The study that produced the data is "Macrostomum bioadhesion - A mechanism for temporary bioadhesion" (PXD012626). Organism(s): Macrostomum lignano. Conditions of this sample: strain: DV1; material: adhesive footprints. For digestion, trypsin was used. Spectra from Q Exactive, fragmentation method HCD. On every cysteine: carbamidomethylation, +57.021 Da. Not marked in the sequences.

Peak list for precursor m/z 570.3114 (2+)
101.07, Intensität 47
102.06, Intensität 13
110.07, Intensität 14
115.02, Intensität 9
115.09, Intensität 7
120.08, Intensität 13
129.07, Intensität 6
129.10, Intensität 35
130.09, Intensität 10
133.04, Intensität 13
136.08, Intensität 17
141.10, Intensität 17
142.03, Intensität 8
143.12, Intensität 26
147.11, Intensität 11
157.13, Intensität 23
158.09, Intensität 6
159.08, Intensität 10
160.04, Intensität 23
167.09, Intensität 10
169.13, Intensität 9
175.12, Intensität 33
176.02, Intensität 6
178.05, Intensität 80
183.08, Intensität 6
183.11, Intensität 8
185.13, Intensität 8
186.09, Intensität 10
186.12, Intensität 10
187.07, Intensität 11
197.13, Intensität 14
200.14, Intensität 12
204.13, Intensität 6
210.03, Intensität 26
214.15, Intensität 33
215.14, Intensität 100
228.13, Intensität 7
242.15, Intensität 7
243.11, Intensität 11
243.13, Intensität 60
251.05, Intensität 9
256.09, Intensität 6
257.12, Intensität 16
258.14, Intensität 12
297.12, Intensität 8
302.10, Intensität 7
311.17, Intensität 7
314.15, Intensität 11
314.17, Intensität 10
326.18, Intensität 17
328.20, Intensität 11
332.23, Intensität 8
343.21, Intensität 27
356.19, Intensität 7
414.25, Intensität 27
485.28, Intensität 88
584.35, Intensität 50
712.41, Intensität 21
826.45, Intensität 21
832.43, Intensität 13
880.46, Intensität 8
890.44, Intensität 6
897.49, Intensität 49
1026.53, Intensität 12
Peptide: IEANQVAAPAR (very high)
Molecular formula: C48H82N16O16; Bonds covered: 9 of 10; Observed mass: 1138.608 Da
Marked peaks: a2 = 215.14; y5 = 485.28; b2 = 243.13; y6 = 584.35; y9 = 897.49; Imm-Q = 101.07; y1 = 175.12; y4 = 414.25; y3 = 343.21; y8 = 826.45; y7 = 712.41; y3-NH3 = 326.18; Imm-E = 102.06; y10 = 1026.53; QV-CO internal = 200.14; ANQ internal = 314.15; NQ internal = 243.11; AN internal = 186.09; b3 = 314.17; y9-NH3 = 880.46; QV internal = 228.13; VAA internal = 242.15; AAPA internal = 311.17; y1-NH3 = 158.09